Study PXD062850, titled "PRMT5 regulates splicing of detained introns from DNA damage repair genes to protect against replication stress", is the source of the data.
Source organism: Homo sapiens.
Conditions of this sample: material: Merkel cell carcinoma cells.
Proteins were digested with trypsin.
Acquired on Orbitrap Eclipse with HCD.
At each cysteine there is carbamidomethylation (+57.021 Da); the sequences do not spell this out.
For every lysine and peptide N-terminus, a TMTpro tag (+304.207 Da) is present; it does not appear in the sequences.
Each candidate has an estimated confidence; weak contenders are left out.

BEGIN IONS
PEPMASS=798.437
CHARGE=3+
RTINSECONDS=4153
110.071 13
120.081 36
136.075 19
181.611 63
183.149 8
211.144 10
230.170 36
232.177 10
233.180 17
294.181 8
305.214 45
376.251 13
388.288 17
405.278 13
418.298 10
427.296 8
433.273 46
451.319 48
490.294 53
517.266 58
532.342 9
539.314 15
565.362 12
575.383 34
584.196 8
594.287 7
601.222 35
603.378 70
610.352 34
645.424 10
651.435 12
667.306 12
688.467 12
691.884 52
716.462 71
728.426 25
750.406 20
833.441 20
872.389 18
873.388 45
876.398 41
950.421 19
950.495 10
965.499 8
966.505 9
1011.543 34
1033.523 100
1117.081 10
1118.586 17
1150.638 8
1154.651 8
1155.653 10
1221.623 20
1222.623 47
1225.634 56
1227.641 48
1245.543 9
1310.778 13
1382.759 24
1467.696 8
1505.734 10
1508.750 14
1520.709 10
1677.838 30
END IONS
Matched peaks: 451.319 y_1, 565.362 y_2, 728.426 y_3, 1011.543 y_6, 1467.696 y_10, 1677.838 y_12, 433.273 b_1, 490.294 b_2, 603.378 b_3, 716.462 b_4, 1382.759 b_10, 405.278 a_1, 575.383 a_3, 688.467 a_4, 667.306 PLTFAD[Cation:Na] internal, 120.081 immonium F, 136.075 immonium Y, 305.214 intact tag
Leading candidate: QGLLPLTFADPADYNK with a sodium ion in place of a proton (+21.982 Da) (unlocalised)
Confidence: fairly confident, 90%
Source protein: Aconitate hydratase, mitochondrial (ACO2, Q99798)
Organism: Homo sapiens
Neutral mass: 2392.289 Da